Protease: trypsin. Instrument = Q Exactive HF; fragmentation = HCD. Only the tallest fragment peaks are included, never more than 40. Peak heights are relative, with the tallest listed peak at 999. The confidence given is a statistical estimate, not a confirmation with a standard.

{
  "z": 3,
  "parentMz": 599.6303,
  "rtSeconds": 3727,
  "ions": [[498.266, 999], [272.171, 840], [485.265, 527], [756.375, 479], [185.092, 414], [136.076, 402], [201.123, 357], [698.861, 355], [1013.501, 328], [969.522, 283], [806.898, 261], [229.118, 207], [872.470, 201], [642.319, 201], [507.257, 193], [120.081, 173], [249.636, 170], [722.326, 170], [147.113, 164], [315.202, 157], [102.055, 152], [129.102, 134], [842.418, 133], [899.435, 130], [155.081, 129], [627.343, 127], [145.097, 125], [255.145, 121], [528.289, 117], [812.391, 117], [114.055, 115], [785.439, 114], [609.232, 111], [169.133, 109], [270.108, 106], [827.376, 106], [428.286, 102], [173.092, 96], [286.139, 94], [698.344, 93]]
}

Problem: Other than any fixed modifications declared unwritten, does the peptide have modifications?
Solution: Yes; acetylation on the N-terminus.

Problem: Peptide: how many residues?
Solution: Residues: 16.

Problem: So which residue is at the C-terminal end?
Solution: The residue is arginine (R).

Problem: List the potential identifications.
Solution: [+42.0106]-AATDLERVSNAEPEPR (99%)

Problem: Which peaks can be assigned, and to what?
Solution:
102.055,immonium E
114.055,b1
145.097,int(AT-CO)
155.081,int(AT-H2O)
173.092,int(AT)
185.092,b2
201.123,int(DL-CO)
229.118,int(DL)
249.636,y4(2+)
255.145,y2-NH3
272.171,y2
286.139,b3
498.266,y4
642.319,y11(2+)
698.344,y6
698.861,y12(2+)
756.375,y13(2+)
806.898,y14(2+)
812.391,y7
842.418,y15(2+)

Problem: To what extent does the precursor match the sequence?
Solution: Calc. m/z 599.6306, error -0.5 ppm.